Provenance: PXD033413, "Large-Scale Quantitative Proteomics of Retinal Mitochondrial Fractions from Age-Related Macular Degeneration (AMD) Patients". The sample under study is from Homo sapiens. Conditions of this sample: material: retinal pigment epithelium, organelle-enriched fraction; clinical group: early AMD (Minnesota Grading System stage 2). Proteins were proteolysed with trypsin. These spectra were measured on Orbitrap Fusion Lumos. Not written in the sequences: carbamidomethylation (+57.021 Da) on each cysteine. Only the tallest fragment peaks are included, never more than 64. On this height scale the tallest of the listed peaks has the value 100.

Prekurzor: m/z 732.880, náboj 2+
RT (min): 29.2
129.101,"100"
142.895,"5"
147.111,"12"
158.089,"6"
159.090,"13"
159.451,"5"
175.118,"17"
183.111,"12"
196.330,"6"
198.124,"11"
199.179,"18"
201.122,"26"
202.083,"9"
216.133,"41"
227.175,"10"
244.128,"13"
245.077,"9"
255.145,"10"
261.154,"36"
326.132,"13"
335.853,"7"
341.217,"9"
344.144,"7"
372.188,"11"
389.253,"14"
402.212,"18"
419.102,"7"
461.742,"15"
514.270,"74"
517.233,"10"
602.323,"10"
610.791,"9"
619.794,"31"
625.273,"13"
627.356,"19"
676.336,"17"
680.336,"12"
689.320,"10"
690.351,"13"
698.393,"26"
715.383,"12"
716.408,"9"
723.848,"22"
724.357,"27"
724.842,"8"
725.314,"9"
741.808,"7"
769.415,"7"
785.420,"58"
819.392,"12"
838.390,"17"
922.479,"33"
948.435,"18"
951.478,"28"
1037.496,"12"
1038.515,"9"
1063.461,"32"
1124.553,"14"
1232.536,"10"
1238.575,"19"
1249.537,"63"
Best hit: LLNSDHSALPNQR (0.99)
Molecular formula: C61H101N21O21 | Monoisotopic mass: 1463.7481 Da | Cleavages seen: 10 of 12 | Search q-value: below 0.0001 | Neutral mass: 1463.745 Da | Order not shown by the fragments: P10-Q12
Identified fragments: 514.270 -> y4; 785.420 -> y7; 922.479 -> y8; 619.794 -> y11++; 951.478 -> b9; 724.357 -> precursor-NH3++; 698.393 -> y6; 627.356 -> y5; 1238.575 -> y11; 199.179 -> a2; 676.336 -> y12++; 838.390 -> b8; 175.118 -> y1; 461.742 -> y8++; 1124.553 -> y10; 1037.496 -> y9; 680.336 -> b6; 227.175 -> b2; 341.217 -> b3; 610.791 -> y11-H2O++; 158.089 -> y1-NH3